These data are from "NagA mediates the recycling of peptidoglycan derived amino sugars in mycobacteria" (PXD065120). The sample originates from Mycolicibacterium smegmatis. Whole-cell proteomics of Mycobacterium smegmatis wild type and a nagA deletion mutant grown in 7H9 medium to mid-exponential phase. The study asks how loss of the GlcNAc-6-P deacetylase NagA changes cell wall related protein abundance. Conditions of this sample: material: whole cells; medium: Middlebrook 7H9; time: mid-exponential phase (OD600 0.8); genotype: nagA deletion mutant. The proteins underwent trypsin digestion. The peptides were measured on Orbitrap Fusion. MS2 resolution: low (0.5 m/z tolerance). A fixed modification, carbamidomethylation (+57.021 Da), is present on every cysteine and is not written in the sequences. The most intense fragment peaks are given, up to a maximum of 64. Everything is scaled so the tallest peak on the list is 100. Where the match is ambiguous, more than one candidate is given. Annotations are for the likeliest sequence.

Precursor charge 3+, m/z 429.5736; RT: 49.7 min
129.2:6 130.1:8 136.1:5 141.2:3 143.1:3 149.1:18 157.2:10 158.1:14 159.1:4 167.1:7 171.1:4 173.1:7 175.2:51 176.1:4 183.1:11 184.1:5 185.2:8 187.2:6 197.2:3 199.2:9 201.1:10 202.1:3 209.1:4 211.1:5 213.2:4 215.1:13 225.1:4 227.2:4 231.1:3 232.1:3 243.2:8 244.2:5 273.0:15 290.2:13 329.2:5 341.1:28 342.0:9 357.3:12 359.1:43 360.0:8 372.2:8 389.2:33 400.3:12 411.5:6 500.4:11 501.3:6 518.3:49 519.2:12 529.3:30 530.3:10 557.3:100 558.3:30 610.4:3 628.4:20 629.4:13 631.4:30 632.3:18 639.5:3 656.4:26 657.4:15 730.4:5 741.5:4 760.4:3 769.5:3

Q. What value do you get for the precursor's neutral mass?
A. Multiplying (m/z − 1.00728) by 3 gives a neutral mass of 1285.699 Da.

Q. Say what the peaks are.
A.
a1: 129.2
y1-H2O: 157.2
y1-NH3: 158.1
y1: 175.2
b2-NH3: 227.2
y2: 290.2
b3: 357.3
y3-NH3: 372.2
y3: 389.2
a4: 400.3
y4: 518.3
y4 13C: 519.2
b5: 557.3
b5 13C: 558.3
y5: 631.4
b6: 656.4
y6: 730.4
b7: 769.5

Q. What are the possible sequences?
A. RSLAEVLEVDR
Certainty: almost certain
Next best: nothing close

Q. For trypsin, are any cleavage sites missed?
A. 1 in total, after R1.

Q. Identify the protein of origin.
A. Uncharacterized protein (MSMEI_3860, I7FNN4), residues 317 to 327; the same sequence is also encoded elsewhere (other genes: 1).

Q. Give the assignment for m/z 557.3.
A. It is b5 at m/z 557.3: the first 5 residues (RSLAE), charge 1+.